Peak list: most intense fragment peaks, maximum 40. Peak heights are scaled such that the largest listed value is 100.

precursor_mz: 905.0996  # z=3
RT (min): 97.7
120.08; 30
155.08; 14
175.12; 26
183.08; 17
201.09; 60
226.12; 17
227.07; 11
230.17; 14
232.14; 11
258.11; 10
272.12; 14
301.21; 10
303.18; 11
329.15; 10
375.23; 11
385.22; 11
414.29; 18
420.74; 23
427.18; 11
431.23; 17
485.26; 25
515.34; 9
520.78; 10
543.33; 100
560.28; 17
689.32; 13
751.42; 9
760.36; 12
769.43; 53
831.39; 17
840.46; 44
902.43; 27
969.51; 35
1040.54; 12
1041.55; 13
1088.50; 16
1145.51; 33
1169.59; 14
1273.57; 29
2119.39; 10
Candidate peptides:
#1 [TMT6plex]-ALEPEAEAEAEAGAGGEAAAEEGAAGR, probability 99%
Calculated mass: 2712.2678 Da | Precursor error: +3.4 ppm | Protein match: Zinc finger protein 653 (ZNF653, Q96CK0) | Location: 5-31 | Protein's organism: Homo sapiens
Ion assignments: 175.12 [y1]; 232.14 [y2]; 303.18 [y3]; 431.23 [y5]; 560.28 [y6]; 689.32 [y7]; 760.36 [y8]; 831.39 [y9]; 902.43 [y10]; 1088.50 [y12]; 1145.51 [y13]; 1273.57 [y15]; 301.21 [b1]; 414.29 [b2]; 543.33 [b3]; 769.43 [b5]; 840.46 [b6]; 969.51 [b7]; 1040.54 [b8]; 1169.59 [b9]; 751.42 [b5-H2O]; 515.34 [a3]; 183.08 [internal EA-H2O]; 201.09 [internal EA]; 258.11 [internal EAG]; 272.12 [internal AEA]; 329.15 [internal AEAG]; 427.18 [internal EPEA]; 230.17 [intact tag]; 1041.55 [b8 M+1]

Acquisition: The sample was obtained from Homo sapiens. Conditions of this sample: strain: MIA PaCa-2; material: cells. The sample was digested using trypsin. These spectra were measured on Q Exactive.